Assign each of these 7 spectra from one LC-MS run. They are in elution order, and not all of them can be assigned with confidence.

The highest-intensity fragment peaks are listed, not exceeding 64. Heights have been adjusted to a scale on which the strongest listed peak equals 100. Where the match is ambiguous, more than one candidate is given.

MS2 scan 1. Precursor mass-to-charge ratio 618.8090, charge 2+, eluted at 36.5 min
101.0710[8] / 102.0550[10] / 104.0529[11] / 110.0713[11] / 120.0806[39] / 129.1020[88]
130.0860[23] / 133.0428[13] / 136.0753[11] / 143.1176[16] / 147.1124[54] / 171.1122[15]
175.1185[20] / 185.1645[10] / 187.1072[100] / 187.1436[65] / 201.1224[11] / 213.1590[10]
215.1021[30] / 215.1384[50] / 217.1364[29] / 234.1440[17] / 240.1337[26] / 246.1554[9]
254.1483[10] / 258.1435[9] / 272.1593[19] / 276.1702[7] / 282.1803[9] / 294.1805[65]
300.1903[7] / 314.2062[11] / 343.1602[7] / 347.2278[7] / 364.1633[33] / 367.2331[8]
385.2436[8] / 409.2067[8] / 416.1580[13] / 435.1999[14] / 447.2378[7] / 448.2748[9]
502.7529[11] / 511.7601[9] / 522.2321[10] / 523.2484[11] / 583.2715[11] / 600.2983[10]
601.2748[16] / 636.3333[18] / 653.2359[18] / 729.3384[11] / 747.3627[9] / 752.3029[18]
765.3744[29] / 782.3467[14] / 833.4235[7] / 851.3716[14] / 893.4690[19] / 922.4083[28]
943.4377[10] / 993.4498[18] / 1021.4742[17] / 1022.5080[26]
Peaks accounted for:
mz,ion
147.1124,y1
294.1805,y2
409.2067,y3
523.2484,y4
636.3333,y5
765.3744,y6
893.4690,y7
447.2378,y7^2
1022.5080,y8
511.7601,y8^2
215.1021,b2
601.2748,b5
943.4377,b8
129.1020,y1-H2O
130.0860,y1-NH3
276.1702,y2-H2O
747.3627,y6-H2O
502.7529,y8-H2O^2
583.2715,b5-H2O
187.1072,a2
343.1602,internal LND
102.0550,immonium E
120.0806,immonium F
Ranking:
* DVEKELNDFK: firm
Modifications: none | Molecular formula: C54H85N13O20 | Monoisotopic mass: 1235.6034 Da | Bond coverage: 8 of 9 | Observed mass: 1235.603 Da | Stretches of unproven order: D1-V2

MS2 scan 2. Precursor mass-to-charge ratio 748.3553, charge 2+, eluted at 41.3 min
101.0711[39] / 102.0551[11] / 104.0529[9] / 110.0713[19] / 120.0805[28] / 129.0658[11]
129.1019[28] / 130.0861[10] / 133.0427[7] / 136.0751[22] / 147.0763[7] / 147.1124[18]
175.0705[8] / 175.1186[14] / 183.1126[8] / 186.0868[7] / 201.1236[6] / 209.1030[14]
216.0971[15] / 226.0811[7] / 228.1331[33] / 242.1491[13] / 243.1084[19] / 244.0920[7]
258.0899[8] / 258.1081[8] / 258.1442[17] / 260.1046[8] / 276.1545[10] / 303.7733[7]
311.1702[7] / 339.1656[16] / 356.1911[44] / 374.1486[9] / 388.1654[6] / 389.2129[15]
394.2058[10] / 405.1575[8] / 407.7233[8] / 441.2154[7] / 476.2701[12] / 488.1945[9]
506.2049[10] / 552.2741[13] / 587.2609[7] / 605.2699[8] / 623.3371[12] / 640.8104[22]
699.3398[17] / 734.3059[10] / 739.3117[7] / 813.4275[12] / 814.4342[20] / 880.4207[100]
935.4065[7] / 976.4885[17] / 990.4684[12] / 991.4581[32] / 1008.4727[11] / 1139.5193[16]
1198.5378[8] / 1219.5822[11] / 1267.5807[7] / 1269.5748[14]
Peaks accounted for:
mz,ion
147.1124,y1
276.1545,y2
476.2701,y4
623.3371,y5
880.4207,y7
1008.4727,y8
1139.5193,y9
1267.5807,y10
228.1331,b2
356.1911,b3
129.1019,y1-H2O
130.0861,y1-NH3
258.1442,y2-H2O
990.4684,y8-H2O
991.4581,y8-NH3
339.1656,b3-NH3
183.1126,internal TV-H2O
201.1236,internal TV
243.1084,internal NQ
258.0899,internal PC(cam)
260.1046,internal QM
374.1486,internal NQM
388.1654,internal QMQ
405.1575,internal PC(cam)F
506.2049,internal PC(cam)FT
605.2699,internal PC(cam)FTV
101.0711,immonium Q
102.0551,immonium E
104.0529,immonium M
120.0805,immonium F
133.0427,immonium C(cam)
Ranking:
* LNQMQPC(cam)FTVEK with an M+1 precursor: firm
Modifications: carbamidomethylation on C7 | Molecular formula: C64H103N17O20S2 | Monoisotopic mass: 1493.7007 Da | Bond coverage: 8 of 11 | Observed mass: 1494.696 Da (M+1 peak) | Stretches of unproven order: L1-N2, P6-C7, T9-V10

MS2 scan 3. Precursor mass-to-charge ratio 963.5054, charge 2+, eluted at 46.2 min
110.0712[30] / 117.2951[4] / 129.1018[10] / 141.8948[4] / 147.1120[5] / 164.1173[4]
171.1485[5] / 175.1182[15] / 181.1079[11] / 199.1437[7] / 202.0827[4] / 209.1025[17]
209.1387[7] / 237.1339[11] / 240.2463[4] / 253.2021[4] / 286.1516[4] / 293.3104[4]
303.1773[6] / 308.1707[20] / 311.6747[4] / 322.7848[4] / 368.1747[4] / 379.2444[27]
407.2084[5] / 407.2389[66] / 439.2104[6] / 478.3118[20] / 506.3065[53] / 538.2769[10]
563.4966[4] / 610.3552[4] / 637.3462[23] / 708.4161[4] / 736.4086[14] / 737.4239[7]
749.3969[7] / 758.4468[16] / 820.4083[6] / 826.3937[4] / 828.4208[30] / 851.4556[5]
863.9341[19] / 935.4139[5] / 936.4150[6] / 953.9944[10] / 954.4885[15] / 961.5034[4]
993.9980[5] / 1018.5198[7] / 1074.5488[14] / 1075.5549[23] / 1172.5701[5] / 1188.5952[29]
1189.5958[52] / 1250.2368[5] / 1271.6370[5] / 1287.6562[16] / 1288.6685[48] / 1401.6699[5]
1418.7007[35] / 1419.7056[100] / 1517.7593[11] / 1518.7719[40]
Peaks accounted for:
mz,ion
175.1182,y1
303.1773,y2
758.4468,y7
1074.5488,y11
1189.5958,y12
1288.6685,y13
1419.7056,y14
1518.7719,y15
828.4208,y16^2
863.9341,y17^2
199.1437,b2
407.2389,b4
506.3065,b5
637.3462,b6
736.4086,b7
851.4556,b8
286.1516,y2-NH3
1172.5701,y12-NH3
1271.6370,y13-NH3
1401.6699,y14-H2O
171.1485,a2
379.2444,a4
478.3118,a5
953.9944,precursor-H2O^2
954.4885,precursor-NH3^2
181.1079,internal AH-CO
202.0827,internal GGS
209.1025,internal AH
209.1387,internal HV-CO
237.1339,internal HV
308.1707,internal VAH
368.1747,internal HVM
439.2104,internal AHVM
110.0712,immonium H
1075.5549,y11 M+1
Ranking:
* VVAHVMVN(deam)GGSDAASLLQR with an M+1 precursor: fair
* VVAHVMVNGGSDAASLLQR with an M+2 precursor: speculative
The extra dalton could be deamidation or an isotope peak.
Observed mass: 1924.996 Da (M+1 peak)

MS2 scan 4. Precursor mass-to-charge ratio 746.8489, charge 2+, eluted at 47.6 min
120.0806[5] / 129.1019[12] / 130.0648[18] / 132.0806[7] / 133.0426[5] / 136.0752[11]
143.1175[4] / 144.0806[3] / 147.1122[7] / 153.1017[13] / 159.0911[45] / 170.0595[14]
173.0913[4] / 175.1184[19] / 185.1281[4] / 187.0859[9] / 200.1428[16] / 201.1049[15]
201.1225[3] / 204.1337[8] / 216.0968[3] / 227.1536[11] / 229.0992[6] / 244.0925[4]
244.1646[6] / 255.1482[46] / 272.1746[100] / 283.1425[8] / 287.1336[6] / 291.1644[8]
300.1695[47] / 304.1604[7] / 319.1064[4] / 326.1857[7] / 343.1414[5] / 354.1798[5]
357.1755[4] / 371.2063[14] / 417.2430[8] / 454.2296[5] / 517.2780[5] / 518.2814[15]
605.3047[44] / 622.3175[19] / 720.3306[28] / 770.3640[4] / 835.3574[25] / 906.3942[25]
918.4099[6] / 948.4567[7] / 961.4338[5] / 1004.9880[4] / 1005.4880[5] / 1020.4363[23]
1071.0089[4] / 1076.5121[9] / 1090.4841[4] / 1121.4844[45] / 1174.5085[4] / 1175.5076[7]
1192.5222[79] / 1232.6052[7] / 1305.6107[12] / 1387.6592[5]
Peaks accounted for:
mz,ion
175.1184,y1
304.1604,y2
417.2430,y3
605.3047,y5
720.3306,y6
835.3574,y7
906.3942,y8
1020.4363,y9
1121.4844,y10
1192.5222,y11
1305.6107,y12
300.1695,b2
371.2063,b3
287.1336,y2-NH3
1174.5085,y11-H2O
272.1746,a2
173.0913,internal AT
185.1281,internal LA
216.0968,internal TN
159.0911,immonium W
1175.5076,y11-H2O M+1
Ranking:
* WLATNADDGMIER with an M+1 precursor: firm
Modifications: none | Molecular formula: C63H98N18O22S | Monoisotopic mass: 1490.6824 Da | Bond coverage: 11 of 12 | Observed mass: 1491.683 Da (M+1 peak) | Stretches of unproven order: G9-M10

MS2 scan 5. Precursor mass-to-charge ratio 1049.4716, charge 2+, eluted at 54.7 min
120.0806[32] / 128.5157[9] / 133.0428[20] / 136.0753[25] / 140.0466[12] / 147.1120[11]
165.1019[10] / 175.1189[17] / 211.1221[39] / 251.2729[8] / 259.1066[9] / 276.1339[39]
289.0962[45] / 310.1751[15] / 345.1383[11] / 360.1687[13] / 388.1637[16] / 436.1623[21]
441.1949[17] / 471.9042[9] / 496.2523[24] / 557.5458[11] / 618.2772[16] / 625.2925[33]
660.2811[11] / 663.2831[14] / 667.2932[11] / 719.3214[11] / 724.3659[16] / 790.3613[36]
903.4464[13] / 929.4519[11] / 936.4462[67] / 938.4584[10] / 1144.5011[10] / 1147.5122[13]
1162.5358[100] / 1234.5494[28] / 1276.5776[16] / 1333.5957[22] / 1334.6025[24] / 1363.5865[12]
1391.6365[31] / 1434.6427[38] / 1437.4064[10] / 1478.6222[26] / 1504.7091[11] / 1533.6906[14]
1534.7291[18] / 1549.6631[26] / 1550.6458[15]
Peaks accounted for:
mz,ion
147.1120,y1
310.1751,y2
496.2523,y3
625.2925,y4
724.3659,y5
936.4462,y7
1162.5358,y9
1276.5776,y10
1333.5957,y11
667.2932,y11^2
1434.6427,y12
276.1339,b2
436.1623,b3
663.2831,b5
259.1066,b2-NH3
289.0962,internal QC(cam)
388.1637,internal C(cam)QV
441.1949,internal EPDV
120.0806,immonium F
133.0428,immonium C(cam)
136.0753,immonium Y
1334.6025,y11 M+1
Ranking:
* FQC(cam)QVTGNPEPDVEWYK with an M+1 precursor: firm
Modifications: carbamidomethylation on C3 | Molecular formula: C94H133N23O30S | Monoisotopic mass: 2095.9309 Da | Bond coverage: 12 of 16 | Observed mass: 2096.929 Da (M+1 peak) | Stretches of unproven order: F1-Q2, Q4-V5, P9-E10, P11-D12

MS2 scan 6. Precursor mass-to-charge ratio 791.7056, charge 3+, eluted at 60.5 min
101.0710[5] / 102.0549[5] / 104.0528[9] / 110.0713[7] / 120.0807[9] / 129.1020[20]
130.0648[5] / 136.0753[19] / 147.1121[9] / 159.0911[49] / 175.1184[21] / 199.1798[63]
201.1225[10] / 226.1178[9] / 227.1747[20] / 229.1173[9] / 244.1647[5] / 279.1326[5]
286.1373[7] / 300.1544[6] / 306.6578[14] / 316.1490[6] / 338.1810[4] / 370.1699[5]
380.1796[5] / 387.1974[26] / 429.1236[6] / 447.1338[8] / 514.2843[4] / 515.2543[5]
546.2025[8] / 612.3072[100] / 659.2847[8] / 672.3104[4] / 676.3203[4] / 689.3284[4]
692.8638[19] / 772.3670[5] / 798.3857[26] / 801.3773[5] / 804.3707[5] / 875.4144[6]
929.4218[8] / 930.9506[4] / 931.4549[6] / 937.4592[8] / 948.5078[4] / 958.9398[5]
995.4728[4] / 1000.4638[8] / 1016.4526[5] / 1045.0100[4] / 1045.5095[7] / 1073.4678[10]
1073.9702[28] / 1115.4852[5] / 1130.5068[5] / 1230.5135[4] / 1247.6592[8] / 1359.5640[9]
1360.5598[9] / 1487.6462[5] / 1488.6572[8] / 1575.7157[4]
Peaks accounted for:
mz,ion
175.1184,y1
387.1974,y3
515.2543,y4
612.3072,y5
306.6578,y5^2
798.3857,y6
929.4218,y7
1000.4638,y8
1115.4852,y9
1230.5135,y10
1359.5640,y11
1487.6462,y12
1073.4678,y18^2
227.1747,b2
772.3670,b7
370.1699,y3-NH3
199.1798,a2
201.1225,internal ID-CO
226.1178,internal PQ
229.1173,internal ID
316.1490,internal SEV
447.1338,internal DDSE
101.0710,immonium Q
102.0549,immonium E
104.0528,immonium M
159.0911,immonium W
1073.9702,y18^2 M+1
1360.5598,y11 M+1
1488.6572,y12 M+1
Ranking:
* IIDDSEVLKEDDAMWPQPDR with an M+1 precursor: firm
Modifications: none | Molecular formula: C102H158N26O37S | Monoisotopic mass: 2371.1002 Da | Bond coverage: 13 of 19 | Observed mass: 2372.095 Da (M+1 peak) | Stretches of unproven order: D3-V7, P18-D19

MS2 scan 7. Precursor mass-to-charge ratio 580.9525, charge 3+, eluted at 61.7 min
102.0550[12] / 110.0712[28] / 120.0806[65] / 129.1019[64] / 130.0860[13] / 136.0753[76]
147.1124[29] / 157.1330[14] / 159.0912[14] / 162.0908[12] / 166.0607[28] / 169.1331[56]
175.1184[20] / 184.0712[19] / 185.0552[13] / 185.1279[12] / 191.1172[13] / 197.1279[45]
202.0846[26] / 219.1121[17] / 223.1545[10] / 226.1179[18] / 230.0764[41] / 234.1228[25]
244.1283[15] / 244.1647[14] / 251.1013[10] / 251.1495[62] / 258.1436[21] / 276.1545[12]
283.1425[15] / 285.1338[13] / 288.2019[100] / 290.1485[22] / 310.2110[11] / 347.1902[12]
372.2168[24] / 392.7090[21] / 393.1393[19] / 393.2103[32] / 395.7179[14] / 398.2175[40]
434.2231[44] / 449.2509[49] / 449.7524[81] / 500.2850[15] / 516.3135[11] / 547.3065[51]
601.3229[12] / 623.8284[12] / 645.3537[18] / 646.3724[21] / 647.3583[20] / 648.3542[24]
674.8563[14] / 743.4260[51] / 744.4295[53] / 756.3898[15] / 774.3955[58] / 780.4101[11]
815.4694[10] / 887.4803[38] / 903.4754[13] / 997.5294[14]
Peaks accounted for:
mz,ion
175.1184,y1
288.2019,y2
516.3135,y4
645.3537,y5
774.3955,y6
601.3229,y10^2
674.8563,y11^2
756.3898,y12^2
230.0764,b2
393.1393,b3
202.0846,a2
102.0550,immonium E
120.0806,immonium F
136.0753,immonium Y
Ranking:
* NDYFAD(me)KVEELDLR: tentative
* NDYFADKVE(me)ELDLR: speculative
* NDYFADK(me)VEELDLR: speculative
Positional isomers that this scan does not fully resolve.
Observed mass: 1739.836 Da

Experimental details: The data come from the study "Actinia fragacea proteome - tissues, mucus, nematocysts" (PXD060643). Taxonomy: Actinia fragacea. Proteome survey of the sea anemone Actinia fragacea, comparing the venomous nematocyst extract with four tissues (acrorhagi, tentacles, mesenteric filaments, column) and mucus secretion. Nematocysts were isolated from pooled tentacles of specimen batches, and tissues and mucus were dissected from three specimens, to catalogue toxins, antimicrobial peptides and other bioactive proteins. Proteins were subjected to digestion with trypsin. The measurements were made on Q Exactive HF.